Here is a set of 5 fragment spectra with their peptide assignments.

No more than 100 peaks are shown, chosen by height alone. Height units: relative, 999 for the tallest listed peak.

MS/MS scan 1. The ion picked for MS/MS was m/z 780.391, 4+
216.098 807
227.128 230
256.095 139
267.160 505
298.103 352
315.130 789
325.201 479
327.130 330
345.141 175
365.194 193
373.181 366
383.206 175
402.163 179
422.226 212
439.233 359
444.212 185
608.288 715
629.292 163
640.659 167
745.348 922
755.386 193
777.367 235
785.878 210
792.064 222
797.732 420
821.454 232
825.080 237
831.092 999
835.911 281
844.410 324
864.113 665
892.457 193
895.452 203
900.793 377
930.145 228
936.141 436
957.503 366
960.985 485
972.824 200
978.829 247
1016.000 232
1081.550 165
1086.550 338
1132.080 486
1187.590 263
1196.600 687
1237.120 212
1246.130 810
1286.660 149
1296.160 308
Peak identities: 422.226 = y4, 608.288 = y6, 745.348 = y7, 373.181 = y7++, 844.410 = y8, 957.503 = y9, 1086.550 = y10, 785.878 = y14++, 640.659 = y17+++, 797.732 = y21+++, 315.130 = b3, 402.163 = b4, 629.292 = b6, 1187.590 = b21++, 1196.600 = y11-H2O, 777.367 = y14-NH3++, 1016.000 = y18-NH3++, 1237.120 = y22-NH3++, 1286.660 = y23-NH3++, 298.103 = b3-NH3, 216.098 = int. SQ, 327.130 = int. ESQ-H2O, 345.141 = int. ESQ, 444.212 = int. ESQV
ID: NAESQVVETLQHLVQNNQELVHGESTSK
Certainty: strong, 90%
Explained intensity: 49%
Order taken from the database: N1-E3, Q5-V6, E8-Q11, H12-V14, Q15-Q18, G23-E24, S25-K28

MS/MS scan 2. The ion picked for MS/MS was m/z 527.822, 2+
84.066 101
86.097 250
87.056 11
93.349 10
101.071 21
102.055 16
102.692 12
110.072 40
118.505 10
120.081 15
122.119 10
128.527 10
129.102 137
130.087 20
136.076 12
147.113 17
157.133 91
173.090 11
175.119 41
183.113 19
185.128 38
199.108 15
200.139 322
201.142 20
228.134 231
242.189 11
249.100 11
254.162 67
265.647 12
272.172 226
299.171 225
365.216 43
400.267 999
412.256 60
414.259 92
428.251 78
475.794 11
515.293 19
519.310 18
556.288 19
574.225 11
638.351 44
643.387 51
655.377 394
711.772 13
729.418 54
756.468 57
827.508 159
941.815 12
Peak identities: 147.113 = y1, 400.267 = y3, 515.293 = y4, 643.387 = y5, 756.468 = y6, 827.508 = y7, 414.259 = y7++, 228.134 = b2, 299.171 = b3, 412.256 = b4, 655.377 = b6, 129.102 = y1-H2O, 130.087 = y1-NH3, 638.351 = b6-NH3, 87.056 = a1, 200.139 = a2, 519.310 = p-NH3++, 157.133 = int. IA-CO, 185.128 = int. IA, 254.162 = int. PR, 428.251 = int. AIKD, 86.097 = immonium L/I, 201.142 = a2 isotope
ID: NIAIKDPRK
Certainty: very strong, 99%
Explained intensity: 82%
Order taken from the database: N1-I2, P7-R8

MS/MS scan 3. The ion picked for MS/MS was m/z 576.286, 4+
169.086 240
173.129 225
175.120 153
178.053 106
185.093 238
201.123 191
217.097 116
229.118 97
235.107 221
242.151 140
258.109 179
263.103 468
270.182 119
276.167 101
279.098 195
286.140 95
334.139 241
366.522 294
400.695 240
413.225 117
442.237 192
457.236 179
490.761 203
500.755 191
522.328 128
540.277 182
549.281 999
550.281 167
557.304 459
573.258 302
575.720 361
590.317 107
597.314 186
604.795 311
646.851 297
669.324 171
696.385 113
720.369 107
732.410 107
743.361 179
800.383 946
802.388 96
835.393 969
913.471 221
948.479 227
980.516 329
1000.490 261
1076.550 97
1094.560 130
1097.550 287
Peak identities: 175.120 = y1, 276.167 = y2, 413.225 = y3, 573.258 = y4, 743.361 = y6, 800.383 = y7, 400.695 = y7++, 913.471 = y8, 457.236 = y8++, 1000.490 = y9, 500.755 = y9++, 1097.550 = y10, 549.281 = y10++, 366.522 = y10+++, 557.304 = b5, 720.369 = b6, 835.393 = b7, 948.479 = b8, 604.795 = y11-H2O++, 540.277 = b5-NH3, 173.129 = int. SI-CO, 185.093 = int. PS, 201.123 = int. SI, 229.118 = int. DL, 242.151 = int. LQ, 258.109 = int. QE, 279.098 = int. YD
ID: KSQNVYDLQEPSIGGIC(cam)HTR
Certainty: very strong, 99%
Explained intensity: 65%
Order taken from the database: K1-V5, Q9-E10, G15-I16

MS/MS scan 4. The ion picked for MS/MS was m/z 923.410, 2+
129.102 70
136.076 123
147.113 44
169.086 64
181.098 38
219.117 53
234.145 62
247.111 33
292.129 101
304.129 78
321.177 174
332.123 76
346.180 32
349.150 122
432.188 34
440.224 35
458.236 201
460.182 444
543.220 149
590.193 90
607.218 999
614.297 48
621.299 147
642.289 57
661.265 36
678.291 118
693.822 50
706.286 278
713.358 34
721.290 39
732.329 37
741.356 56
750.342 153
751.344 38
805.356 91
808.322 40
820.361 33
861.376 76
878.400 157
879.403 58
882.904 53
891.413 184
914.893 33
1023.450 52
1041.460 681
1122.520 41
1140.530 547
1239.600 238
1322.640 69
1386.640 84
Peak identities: 147.113 = y1, 234.145 = y2, 321.177 = y3, 458.236 = y4, 621.299 = y5, 750.342 = y6, 878.400 = y7, 1041.460 = y8, 1140.530 = y9, 1239.600 = y10, 1386.640 = y11, 693.822 = y11++, 332.123 = b3, 460.182 = b4, 607.218 = b5, 706.286 = b6, 805.356 = b7, 129.102 = y1-H2O, 440.224 = y4-H2O, 732.329 = y6-H2O, 861.376 = y7-NH3, 1023.450 = y8-H2O, 1122.520 = y9-H2O, 1322.640 = y11-CH4SO, 543.220 = b5-CH4SO, 590.193 = b5-NH3, 642.289 = b6-CH4SO, 741.356 = b7-CH4SO, 304.129 = a3, 432.188 = a4, 678.291 = a6, 891.413 = p-CH4SO++, 914.893 = p-NH3++, 219.117 = int. M(ox)V-CO, 247.111 = int. M(ox)V, 292.129 = int. YQ, 346.180 = int. M(ox)VV, 349.150 = int. GYQ, 136.076 = immonium Y, 751.344 = y6 isotope, 879.403 = y7 isotope
ID: (pyro)-QGYQM(ox)VVYQEYHSSK
Certainty: very strong, 99%
Explained intensity: 94%
Order taken from the database: Q1-Y3

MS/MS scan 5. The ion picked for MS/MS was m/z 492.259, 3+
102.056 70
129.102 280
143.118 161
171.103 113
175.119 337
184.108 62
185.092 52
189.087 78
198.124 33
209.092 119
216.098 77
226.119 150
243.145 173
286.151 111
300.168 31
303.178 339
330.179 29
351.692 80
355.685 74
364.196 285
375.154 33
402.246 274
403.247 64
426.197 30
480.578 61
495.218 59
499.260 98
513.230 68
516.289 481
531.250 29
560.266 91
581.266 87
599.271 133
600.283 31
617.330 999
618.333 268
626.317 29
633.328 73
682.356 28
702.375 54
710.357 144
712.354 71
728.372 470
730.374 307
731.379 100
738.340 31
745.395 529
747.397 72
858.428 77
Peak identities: 175.119 = y1, 303.178 = y2, 402.246 = y3, 516.289 = y4, 745.395 = y6, 243.145 = b2, 330.179 = b3, 560.266 = b5, 730.374 = b7, 858.428 = b8, 286.151 = y2-NH3, 499.260 = y4-NH3, 300.168 = y5-H2O++, 728.372 = y6-NH3, 364.196 = y6-H2O++, 226.119 = b2-NH3, 702.375 = a7, 189.087 = int. ST, 216.098 = int. TN, 375.154 = int. STEG, 102.056 = immonium E, 403.247 = y3 isotope, 731.379 = b7 isotope
ID: NKSTEGLQTNVQR
Certainty: very strong, 98%
Explained intensity: 57%
Order taken from the database: N1-K2, T4-E5, G6-L7

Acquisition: The material is from Xenopus laevis. Proteolysis: trypsin. The instrument used was Q Exactive.